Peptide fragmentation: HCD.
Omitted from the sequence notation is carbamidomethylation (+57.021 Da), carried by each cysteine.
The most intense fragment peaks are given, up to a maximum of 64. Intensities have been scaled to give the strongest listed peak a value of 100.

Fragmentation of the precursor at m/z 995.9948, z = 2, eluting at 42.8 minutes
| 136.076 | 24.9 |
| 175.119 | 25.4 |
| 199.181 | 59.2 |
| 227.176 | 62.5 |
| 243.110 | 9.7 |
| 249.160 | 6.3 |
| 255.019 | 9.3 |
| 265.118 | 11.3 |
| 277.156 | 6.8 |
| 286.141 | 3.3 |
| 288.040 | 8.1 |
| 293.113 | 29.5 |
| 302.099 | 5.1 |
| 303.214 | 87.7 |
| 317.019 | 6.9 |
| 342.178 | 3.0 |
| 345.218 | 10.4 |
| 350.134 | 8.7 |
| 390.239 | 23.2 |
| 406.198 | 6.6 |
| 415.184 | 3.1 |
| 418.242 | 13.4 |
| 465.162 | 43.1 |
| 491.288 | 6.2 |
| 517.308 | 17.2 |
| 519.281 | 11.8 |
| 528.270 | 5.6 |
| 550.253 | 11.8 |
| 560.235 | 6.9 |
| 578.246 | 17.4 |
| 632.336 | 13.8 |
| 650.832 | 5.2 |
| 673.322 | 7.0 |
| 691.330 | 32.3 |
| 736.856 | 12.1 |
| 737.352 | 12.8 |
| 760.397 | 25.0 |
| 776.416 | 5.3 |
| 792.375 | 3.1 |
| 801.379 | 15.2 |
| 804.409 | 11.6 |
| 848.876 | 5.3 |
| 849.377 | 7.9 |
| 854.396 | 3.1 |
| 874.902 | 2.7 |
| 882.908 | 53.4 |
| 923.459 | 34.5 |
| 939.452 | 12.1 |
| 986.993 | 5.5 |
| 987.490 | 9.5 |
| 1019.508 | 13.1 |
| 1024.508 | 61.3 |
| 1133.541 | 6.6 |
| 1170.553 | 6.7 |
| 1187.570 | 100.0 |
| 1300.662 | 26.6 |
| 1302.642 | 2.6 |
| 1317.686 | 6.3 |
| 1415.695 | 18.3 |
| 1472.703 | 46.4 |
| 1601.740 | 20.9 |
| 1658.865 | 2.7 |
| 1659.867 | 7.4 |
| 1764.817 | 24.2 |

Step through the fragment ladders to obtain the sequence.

The precursor at m/z 995.9948 with charge 2+ has a neutral mass of 1989.975 Da.

y series, read from the C-terminus, beginning at water plus a proton (19.018):
y1 175.119: +156.101 = R
y2 303.214: +128.095 = K
y3 418.242: +115.028 = D
y4 517.308: +99.066 = V
y5 632.336: +115.028 = D
y6 760.397: +128.061 = Q
y7 923.459: +163.062 = Y
y8 1024.508: +101.049 = T
y9 1187.570: +163.062 = Y
y10 1300.662: +113.092 = L/I
y11 1415.695: +115.033 = D
y12 1472.703: +57.008 = G
y13 1601.740: +129.037 = E
y14 1764.817: +163.077 = Y
Spacing between the final y ion and MH+: 226.17 = possibly L/I + L/I

Stepping through the b ions from the N-terminus, beginning from a proton (1.007):
b2 227.176: +226.169 = possibly L/I + L/I
b3 390.239: +163.063 = Y
b4 519.281: +129.042 = E
b6 691.330: +172.049 = perhaps D + G (order unknown)
b7 804.409: +113.079 = L/I

These steps get as far as {226.169}YEGDLYTYQDVDKR, leaving the gaps open. L = Leu or Ile.

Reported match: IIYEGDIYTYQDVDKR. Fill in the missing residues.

226.169 Da is II, whose residues add up to 226.168.
Whole peptide: calculated 1989.968 Da, measured 1989.975.

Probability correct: 0.99
Identified fragments: 136.076 (imm(Y)) | 175.119 (y_1) | 199.181 (a_2) | 227.176 (b_2) | 249.160 (internal-IY-CO) | 265.118 (internal-YT) | 277.156 (internal-IY) | 286.141 (internal-GDI) | 293.113 (internal-YE) | 302.099 (internal-EGD) | 303.214 (y_2) | 350.134 (internal-YEG) | 390.239 (b_3) | 406.198 (internal-IYE) | 415.184 (internal-EGDI) | 418.242 (y_3) | 465.162 (internal-YEGD) | 491.288 (a_4) | 517.308 (y_4) | 519.281 (b_4) | 632.336 (y_5) | 650.832 (y_10^2) | 673.322 (b_6-H2O) | 691.330 (b_6) | 736.856 (y_12^2) | 737.352 (y_12^2 iso1) | 760.397 (y_6) | 776.416 (a_7) | 792.375 (y_13-H2O^2) | 801.379 (y_13^2) | 804.409 (b_7) | 882.908 (y_14^2) | 923.459 (y_7) | 939.452 (y_15^2) | 986.993 (precursor-H2O^2) | 987.490 (precursor-H2O^2 iso1) | 1024.508 (y_8) | 1170.553 (y_9-NH3) | 1187.570 (y_9) | 1300.662 (y_10) | 1415.695 (y_11) | 1472.703 (y_12) | 1601.740 (y_13) | 1764.817 (y_14)